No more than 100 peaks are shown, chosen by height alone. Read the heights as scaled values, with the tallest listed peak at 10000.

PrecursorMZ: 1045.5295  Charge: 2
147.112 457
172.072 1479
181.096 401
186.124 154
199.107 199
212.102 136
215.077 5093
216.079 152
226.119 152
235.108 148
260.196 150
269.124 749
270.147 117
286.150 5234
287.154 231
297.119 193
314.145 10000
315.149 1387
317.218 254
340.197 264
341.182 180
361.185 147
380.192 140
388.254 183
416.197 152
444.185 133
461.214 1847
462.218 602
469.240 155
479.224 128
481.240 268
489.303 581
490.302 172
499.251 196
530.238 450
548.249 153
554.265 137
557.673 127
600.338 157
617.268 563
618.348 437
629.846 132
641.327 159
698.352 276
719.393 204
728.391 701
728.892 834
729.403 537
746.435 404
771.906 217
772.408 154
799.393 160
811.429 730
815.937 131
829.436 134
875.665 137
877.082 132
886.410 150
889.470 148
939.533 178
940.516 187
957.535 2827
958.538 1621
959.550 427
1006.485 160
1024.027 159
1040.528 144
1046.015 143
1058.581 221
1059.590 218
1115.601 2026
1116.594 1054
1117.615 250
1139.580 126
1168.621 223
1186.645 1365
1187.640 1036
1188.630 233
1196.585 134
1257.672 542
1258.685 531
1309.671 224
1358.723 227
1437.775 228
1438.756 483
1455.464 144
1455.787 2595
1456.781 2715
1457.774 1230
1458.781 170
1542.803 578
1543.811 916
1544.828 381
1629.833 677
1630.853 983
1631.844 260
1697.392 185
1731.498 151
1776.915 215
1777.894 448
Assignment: [+43.0058]-GNVFSSPTAAGTPNKETAGLK - confident
Modifications: carbamylation on the N-terminus; Precursor error: +0.2 ppm; Explained intensity: 84%; Taxon: Homo sapiens; Observed mass: 2089.044 Da
Peak identities:
147.112: y1+
260.196: y2+
317.218: y3+
388.254: y4+
489.303: y5+
618.348: y6+
746.435: y7+
957.535: y9+
1058.581: y10+
1115.601: y11+
1186.645: y12+
1257.672: y13+
1358.723: y14+
1455.787: y15+
728.391: y15++
1542.803: y16+
771.906: y16++
1629.833: y17+
1776.915: y18+
215.077: b2+
314.145: b3+
461.214: b4+
548.249: b5+
600.338: y6-H2O+
939.533: y9-H2O+
940.516: y9-NH3+
1168.621: y12-H2O+
1437.775: y15-H2O+
1438.756: y15-NH3+
719.393: y15-H2O++
297.119: b3-NH3+
444.185: b4-NH3+
530.238: b5-H2O+
617.268: b6-H2O+
886.410: b9-H2O+
286.150: a3+
181.096: int PT-H2O
199.107: int PT
212.102: int PN
235.108: int FS
270.147: int PTA
340.197: int PNK
341.182: int PTAA
361.185: int NVF
469.240: int PNKE
499.251: int PTAAGT
641.327: int PNKETA
216.079: b2+ isotope
287.154: a3+ isotope
315.149: b3+ isotope
462.218: b4+ isotope
490.302: y5+ isotope
728.892: y15++ isotope
772.408: y16++ isotope
958.538: y9+ isotope
1059.590: y10+ isotope
1116.594: y11+ isotope
1187.640: y12+ isotope
1258.685: y13+ isotope
1456.781: y15+ isotope
1457.774: y15+ 2nd isotope
1458.781: y15+ 3rd isotope
1543.811: y16+ isotope

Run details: This sample is of Homo sapiens origin. Experimental condition: material: lung tissue; clinical group: adjacent non-tumor lung; method: label-free LC-MS/MS, Q Exactive, basic reversed-phase fractionation; fraction: bRPLC fraction 03. The protein sample was treated with trypsin for digestion. Fragmentation mode: HCD.